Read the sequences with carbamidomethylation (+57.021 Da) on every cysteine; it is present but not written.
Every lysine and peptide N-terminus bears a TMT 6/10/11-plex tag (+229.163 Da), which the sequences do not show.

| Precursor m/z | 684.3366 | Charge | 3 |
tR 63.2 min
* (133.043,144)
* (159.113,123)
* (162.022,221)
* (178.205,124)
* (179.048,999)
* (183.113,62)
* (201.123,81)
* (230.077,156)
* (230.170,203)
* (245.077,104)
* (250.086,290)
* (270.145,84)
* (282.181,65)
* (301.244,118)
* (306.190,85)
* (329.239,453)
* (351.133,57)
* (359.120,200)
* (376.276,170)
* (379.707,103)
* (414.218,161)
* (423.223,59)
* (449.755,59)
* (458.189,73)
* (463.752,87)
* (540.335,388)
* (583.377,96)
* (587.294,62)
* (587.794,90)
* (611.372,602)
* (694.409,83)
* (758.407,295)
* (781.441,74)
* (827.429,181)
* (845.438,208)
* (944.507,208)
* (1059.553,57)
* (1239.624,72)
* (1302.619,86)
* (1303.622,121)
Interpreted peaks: y1 +C at 179.048, y2 +A at 250.086, y3 +T at 351.133, b1 +V at 329.239, b3 +PN at 540.335, b4 +A at 611.372, b5 +M(+15.99) at 758.407, b6 +S at 845.438, b7 +V at 944.507, b10 +NDE at 1302.619, b5-CH4SO at 694.409, b6-CH4SO at 781.441, b6-H2O at 827.429, a1 at 301.244, a4 at 583.377, internal LS-H2O at 183.113, internal LS at 201.123, internal ND at 230.077, internal DE at 245.077, internal NDE at 359.120, internal VNDE at 458.189, Imm-C(cam) at 133.043, intact tag at 230.170, b10 13C at 1303.622
Likeliest peptide: VPNAM(+15.99)SVNDEVLSVTAC (very high, 99%)
PTMs: oxidation on M5
Calculated monoisotopic mass: 2049.9914 Da
Error: -1.7 ppm
Species: Mus musculus
Termini: one end was not made by the enzyme

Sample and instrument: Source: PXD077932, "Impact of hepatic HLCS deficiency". Sample: Mus musculus. Sample conditions: run type: fraction series; material: liver; genotype: Hlcs floxed; time: 24 h fasted; tmt mix: eGFP-injected control and iCre-injected Hlcs liver knockout; fraction: 16. The protease used was trypsin. Peptides were fragmented with HCD and the spectra were recorded on Orbitrap Fusion Lumos.